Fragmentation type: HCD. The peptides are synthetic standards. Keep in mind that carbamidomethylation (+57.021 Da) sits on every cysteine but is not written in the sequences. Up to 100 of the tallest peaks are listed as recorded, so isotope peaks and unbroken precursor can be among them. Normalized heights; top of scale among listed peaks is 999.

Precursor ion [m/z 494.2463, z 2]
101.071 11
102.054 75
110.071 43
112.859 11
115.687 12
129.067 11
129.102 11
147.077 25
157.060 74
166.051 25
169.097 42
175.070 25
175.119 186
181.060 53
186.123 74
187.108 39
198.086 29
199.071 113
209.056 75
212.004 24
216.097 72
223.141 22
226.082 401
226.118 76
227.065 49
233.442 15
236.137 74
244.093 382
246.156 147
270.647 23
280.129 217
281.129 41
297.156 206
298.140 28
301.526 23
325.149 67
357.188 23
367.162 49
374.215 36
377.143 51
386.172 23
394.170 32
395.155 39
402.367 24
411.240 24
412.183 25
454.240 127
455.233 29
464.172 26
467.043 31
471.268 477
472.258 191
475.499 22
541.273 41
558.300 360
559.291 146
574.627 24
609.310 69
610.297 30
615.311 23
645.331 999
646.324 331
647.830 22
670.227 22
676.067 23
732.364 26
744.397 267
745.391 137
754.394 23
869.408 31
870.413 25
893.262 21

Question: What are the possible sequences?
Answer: ENVSSPQAR, confident

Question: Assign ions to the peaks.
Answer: 101.071: immonium Q, 102.054: a1, 147.077: internal SS-CO, 157.060: internal SS-H2O, 169.097: internal VS-H2O, 175.070: internal SS, 175.119: y1, 187.108: internal VS, 216.097: a2, 226.082: b2-H2O, 226.118: internal PQ, 227.065: b2-NH3, 236.137: y4^2, 244.093: b2, 246.156: y2, 270.647: y5-H2O^2, 297.156: internal PQA, 325.149: b3-H2O, 357.188: y3-NH3, 374.215: y3, 412.183: b4-H2O, 454.240: y4-NH3, 471.268: y4, 541.273: y5-NH3, 558.300: y5, 645.331: y6, 744.397: y7

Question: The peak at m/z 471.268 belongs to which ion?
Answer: m/z 471.268 is assigned as y4, that is, the last 4 residues (PQAR), charge 1+.

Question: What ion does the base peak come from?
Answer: At m/z 645.331 the ion is y6, which denotes the last 6 residues (SSPQAR), charge 1+.

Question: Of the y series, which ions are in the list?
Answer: y1, y2, y3, y4, y5, y6 and y7.

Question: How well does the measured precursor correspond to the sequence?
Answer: Computed m/z 494.2463, giving -0.1 ppm error.